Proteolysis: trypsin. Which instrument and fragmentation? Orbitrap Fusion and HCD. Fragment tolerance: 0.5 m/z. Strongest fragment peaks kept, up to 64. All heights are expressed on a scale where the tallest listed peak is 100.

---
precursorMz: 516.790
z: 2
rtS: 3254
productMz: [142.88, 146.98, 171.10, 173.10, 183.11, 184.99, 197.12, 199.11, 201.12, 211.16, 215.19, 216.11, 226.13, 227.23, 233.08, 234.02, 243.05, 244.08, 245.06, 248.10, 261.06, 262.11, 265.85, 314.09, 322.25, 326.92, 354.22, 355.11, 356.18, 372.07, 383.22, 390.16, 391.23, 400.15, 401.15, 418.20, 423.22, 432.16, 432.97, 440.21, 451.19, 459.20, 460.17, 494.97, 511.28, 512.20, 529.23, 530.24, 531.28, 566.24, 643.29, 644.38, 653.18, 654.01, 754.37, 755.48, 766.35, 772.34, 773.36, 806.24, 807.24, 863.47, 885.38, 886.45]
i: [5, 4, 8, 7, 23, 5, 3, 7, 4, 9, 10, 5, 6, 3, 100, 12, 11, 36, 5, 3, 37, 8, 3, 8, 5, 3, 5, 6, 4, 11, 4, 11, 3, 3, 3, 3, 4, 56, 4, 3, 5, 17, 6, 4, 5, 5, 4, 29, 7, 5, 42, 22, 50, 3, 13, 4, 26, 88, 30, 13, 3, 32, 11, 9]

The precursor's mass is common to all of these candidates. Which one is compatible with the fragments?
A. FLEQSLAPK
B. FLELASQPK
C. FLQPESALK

B - FLELASQPK.

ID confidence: 0.99
Peaks accounted for:
y1	146.98
y2	244.08
y4	459.20
y5	530.24
y6	643.29
y7	772.34
y8	885.38
b2	261.06
b3	390.16
y2-H2O	226.13
y3-H2O	354.22
y3-NH3	355.11
y5-H2O	512.20
y7-H2O	754.37
b2-H2O	243.05
a2	233.08
b3-H2O or y3	372.07
b3 M+1	391.23
y4 M+1	460.17
y5 M+1	531.28
y6 M+1	644.38
y7-H2O M+1	755.48
y7 M+1	773.36